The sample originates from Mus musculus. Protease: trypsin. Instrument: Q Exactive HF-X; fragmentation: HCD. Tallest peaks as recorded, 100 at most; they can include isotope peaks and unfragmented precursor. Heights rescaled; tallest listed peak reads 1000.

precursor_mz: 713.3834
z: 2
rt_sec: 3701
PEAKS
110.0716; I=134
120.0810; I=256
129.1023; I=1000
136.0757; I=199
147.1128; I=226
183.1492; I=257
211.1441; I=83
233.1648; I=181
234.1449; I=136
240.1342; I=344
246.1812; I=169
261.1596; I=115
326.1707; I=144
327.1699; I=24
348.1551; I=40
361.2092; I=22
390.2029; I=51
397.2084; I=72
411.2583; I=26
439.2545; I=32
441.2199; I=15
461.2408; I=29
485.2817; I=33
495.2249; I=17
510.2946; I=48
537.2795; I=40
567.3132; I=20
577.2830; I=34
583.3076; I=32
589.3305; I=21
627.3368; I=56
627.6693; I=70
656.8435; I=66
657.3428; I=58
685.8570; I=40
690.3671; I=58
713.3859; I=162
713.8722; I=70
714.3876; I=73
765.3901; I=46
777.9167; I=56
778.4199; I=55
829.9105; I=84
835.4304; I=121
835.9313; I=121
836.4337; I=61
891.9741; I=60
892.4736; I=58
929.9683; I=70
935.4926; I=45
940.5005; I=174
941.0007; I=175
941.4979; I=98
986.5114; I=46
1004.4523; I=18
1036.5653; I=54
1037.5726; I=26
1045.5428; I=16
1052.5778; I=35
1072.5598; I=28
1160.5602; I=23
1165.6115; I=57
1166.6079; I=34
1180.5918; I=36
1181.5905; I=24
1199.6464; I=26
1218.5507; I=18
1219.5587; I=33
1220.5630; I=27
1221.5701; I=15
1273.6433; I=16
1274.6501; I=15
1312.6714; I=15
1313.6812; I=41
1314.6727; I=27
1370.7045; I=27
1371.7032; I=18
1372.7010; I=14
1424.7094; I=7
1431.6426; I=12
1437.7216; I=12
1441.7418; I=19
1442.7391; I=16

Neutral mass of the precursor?
(m/z − 1.00728) × 2 = 1424.752 Da.

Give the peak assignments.
Imm-F = 120.0810, y1-H2O = 129.1023, y1 = 147.1128, a2 = 233.1648, y2 = 246.1812, b2 = 261.1596, internal FEA = 348.1551, y3 = 361.2092, b3 = 390.2029, b4 = 461.2408, internal FEAF = 495.2249, y5 = 577.2830, y10++ = 583.3076, y11++ = 656.8435, y11++ M+1 = 657.3428, y6 = 690.3671, precursor++ = 713.3859, y9 = 1036.5653, y9 M+1 = 1037.5726, y10 = 1165.6115, y10 M+1 = 1166.6079, b10 = 1180.5918, b10 M+1 = 1181.5905, y11 = 1312.6714

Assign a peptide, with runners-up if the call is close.
1. IFEAFKLTDDVK (prob. 0.99)

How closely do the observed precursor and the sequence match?
Calculation gives m/z 713.3848, hence an error of -2.0 ppm.

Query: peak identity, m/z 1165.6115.
The ion y10 accounts for m/z 1165.6115: the last 10 residues (EAFKLTDDVK), charge 1+.

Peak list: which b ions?
b2, b3, b4 and b10.

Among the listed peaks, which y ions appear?
y1, y2, y3, y5, y6, y9, y10 and y11.